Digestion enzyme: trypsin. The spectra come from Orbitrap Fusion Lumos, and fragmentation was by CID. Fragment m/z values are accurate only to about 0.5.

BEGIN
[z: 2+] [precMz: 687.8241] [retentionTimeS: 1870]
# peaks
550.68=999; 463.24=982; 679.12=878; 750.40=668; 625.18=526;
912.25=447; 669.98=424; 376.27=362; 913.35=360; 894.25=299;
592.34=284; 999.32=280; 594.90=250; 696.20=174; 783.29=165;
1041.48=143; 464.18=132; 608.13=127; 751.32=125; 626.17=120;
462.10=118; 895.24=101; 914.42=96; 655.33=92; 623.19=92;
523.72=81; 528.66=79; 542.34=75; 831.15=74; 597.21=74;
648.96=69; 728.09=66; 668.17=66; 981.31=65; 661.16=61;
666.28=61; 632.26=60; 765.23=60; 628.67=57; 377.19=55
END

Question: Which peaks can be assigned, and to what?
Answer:
y1: 376.27
y2: 463.24
y3: 592.34
y5: 750.40
y7: 1041.48
y8^2: 594.90
b4: 462.10
b5: 625.18
b6: 696.20
b7: 783.29
b8: 912.25
b9: 999.32
b5-NH3: 608.13
b7-H2O: 765.23
b8-H2O: 894.25
b9-H2O: 981.31
a5: 597.21
a6: 668.17
precursor-H2O^2: 679.12
y1 iso1: 377.19
y2 iso1: 464.18
b5 iso1: 626.17
y5 iso1: 751.32

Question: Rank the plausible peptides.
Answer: DAM(+15.99)QYASESK(+229.16) (confidence 99%)

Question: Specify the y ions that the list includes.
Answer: y1, y2, y3, y5, y7 and y8.